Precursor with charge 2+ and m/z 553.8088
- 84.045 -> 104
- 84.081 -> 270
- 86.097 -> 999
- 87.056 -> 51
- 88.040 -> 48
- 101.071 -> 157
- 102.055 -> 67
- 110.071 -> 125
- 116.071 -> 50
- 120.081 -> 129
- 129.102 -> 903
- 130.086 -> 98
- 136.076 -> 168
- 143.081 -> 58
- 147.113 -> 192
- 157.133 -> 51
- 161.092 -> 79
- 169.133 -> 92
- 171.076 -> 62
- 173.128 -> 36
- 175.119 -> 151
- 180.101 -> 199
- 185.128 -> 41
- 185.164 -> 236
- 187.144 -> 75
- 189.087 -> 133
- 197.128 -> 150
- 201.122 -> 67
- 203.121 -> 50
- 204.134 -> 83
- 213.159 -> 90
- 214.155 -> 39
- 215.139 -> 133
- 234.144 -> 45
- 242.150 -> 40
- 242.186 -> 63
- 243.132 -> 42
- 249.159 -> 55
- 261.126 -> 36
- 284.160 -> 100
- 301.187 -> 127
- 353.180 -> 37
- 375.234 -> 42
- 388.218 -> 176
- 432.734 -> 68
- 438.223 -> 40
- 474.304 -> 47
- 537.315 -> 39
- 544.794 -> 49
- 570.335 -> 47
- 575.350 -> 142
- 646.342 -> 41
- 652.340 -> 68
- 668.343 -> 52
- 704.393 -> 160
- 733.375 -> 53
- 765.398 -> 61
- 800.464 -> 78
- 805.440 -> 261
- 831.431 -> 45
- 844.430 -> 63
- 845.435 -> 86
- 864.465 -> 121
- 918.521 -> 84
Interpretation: STLTETVVTR
Confidence in the match: firm
Elemental formula: C46H83N13O18; Calculated mass: 1105.5979 Da; Precursor mass error: +4.6 ppm; Bonds covered: 7 of 9; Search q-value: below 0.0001; Precursor neutral mass: 1105.603 Da; Order not fixed by the main ion series: S1-T2, V8-T9
Identified fragments:
84.045 E-H2O immonium
86.097 L/I immonium
102.055 E immonium
161.092 a2
171.076 b2-H2O
175.119 y1
189.087 b2
284.160 b3-H2O
375.234 y3
474.304 y4
575.350 y5
704.393 y6
805.440 y7
918.521 y8

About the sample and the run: The sample is from Nasonia vitripennis. The proteins were cleaved with trypsin. Instrument of acquisition: Q Exactive HF.